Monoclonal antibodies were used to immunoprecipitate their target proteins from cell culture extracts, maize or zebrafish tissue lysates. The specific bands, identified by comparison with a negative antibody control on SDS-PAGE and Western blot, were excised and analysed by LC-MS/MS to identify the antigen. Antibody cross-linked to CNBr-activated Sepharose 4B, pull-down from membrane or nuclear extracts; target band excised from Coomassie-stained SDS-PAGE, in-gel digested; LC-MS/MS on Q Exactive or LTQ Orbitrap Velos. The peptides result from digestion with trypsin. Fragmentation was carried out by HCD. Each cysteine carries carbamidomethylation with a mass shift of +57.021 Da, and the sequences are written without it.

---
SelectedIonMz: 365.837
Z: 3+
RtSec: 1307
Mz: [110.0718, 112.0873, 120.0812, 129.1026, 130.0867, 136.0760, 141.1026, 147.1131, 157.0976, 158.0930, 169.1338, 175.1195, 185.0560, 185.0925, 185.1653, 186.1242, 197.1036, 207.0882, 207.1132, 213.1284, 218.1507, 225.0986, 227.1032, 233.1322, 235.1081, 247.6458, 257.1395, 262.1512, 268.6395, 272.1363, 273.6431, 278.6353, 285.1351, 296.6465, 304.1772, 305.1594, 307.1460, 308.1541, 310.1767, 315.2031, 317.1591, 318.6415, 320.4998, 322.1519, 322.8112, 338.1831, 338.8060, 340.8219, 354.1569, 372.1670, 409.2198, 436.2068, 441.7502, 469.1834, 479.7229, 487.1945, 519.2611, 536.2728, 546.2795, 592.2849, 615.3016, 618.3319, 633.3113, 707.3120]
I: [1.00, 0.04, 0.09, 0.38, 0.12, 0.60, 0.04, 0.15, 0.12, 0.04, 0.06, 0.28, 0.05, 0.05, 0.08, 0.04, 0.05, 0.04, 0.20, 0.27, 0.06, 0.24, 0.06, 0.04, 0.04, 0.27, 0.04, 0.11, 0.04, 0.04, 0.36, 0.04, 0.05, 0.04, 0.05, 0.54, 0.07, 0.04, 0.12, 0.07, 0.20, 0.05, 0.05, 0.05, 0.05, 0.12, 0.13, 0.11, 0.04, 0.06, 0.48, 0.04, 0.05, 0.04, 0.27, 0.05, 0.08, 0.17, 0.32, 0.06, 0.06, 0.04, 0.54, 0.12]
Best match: HSFDDRYR (near certain, 99%)
Mods: none
Molecular formula: C47H66N16O15
Calculated mass: 1094.4894 Da
Matched intensity: 47%
Bonds covered: 7 of 7
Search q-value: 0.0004
Protein match: Dedicator of cytokinesis protein 10 (DOCK10, Q96BY6)
Position in protein: 1186-1193
Protein's organism: Homo sapiens
Neutral mass: 1094.489 Da
Order not fixed by the main ion series: none
Peaks accounted for: {"110.0718": "imm. H", "136.0760": "imm. Y", "305.1594": "y_4++", "175.1195": "y_1+", "479.7229": "y_7++", "247.6458": "y_3++", "225.0986": "b_2+", "207.1132": "int SF-CO", "338.1831": "y_2+", "707.3120": "y_5-NH3+", "120.0812": "imm. F", "372.1670": "b_3+", "592.2849": "y_4-NH3+", "487.1945": "b_4+", "197.1036": "a_2+", "272.1363": "int DR", "158.0930": "y_1-NH3+", "112.0873": "imm. R-NH3", "354.1569": "b_3-H2O+", "469.1834": "b_4-H2O+", "235.1081": "int SF", "207.0882": "b_2-H2O+", "436.2068": "y_6++", "296.6465": "y_4-NH3++"}